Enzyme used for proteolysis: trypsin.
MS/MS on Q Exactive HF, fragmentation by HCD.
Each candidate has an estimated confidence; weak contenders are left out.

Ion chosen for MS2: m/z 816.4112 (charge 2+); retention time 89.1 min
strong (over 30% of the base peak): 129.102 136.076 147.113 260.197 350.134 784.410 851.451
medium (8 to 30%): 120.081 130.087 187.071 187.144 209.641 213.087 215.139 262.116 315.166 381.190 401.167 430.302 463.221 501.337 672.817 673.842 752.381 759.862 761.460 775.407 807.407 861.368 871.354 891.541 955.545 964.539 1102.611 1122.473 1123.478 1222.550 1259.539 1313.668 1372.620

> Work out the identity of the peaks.
Imm-F at 120.081; y_1-H2O at 129.102; y_1-NH3 at 130.087; y_1 at 147.113; y_2 at 260.197; b_4 at 401.167; y_4 at 430.302; y_5 at 501.337; y_12^2 at 673.842; y_14^2 at 759.862; y_7 at 761.460; precursor-CH4SO^2 at 784.410; precursor-H2O^2 at 807.407; b_8 at 871.354; y_9-CH4SO at 891.541; y_9 at 955.545; y_10 at 1102.611; b_12 at 1259.539; b_13 at 1372.620

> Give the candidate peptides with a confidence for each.
LGDDEFGHM(ox)LAGILK [high]

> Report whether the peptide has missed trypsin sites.
Missed sites: 0.

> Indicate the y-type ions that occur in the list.
y1, y2, y4, y5, y7, y9, y10, y12 and y14.

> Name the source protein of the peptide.
Probable fructokinase-4 (At3g59480, Q9M1B9), residues 64 to 78; it is shared, with other genes numbering 2.

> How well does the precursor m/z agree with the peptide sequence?
Error +3.3 ppm vs. calculated m/z 816.4085.